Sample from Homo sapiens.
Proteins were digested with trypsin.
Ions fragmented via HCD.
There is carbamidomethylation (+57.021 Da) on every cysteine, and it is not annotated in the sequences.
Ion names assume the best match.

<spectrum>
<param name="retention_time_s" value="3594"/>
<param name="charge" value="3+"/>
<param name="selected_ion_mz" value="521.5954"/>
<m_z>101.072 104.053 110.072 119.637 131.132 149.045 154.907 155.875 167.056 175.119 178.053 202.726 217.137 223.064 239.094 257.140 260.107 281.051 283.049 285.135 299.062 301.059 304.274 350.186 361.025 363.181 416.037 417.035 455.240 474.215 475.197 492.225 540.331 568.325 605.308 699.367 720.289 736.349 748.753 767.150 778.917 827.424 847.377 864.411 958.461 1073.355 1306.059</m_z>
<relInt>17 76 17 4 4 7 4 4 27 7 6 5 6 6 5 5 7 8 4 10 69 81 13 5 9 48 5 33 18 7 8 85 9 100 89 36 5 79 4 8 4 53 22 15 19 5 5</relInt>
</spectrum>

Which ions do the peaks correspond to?
y1	175.119
y3	363.181
y4	492.225
y5	605.308
y6	736.349
y7	864.411
b2	285.135
b4	455.240
b5	568.325
b6	699.367
b6++	350.186
b7	827.424
b8	958.461
y4-H2O	474.215
y4-NH3	475.197
y7-NH3	847.377
a2	257.140
a5	540.331
internal MQ	260.107
imm. Q	101.072
imm. M	104.053
imm. H	110.072

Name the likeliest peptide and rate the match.
  HFIGLMQMIEGMR, probability 0.99

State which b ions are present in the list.
b2, b4, b5, b6, b7 and b8.

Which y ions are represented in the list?
y1, y3, y4, y5, y6 and y7.

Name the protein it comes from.
Fanconi anemia group M protein (FANCM, Q8IYD8), residues 757 to 769.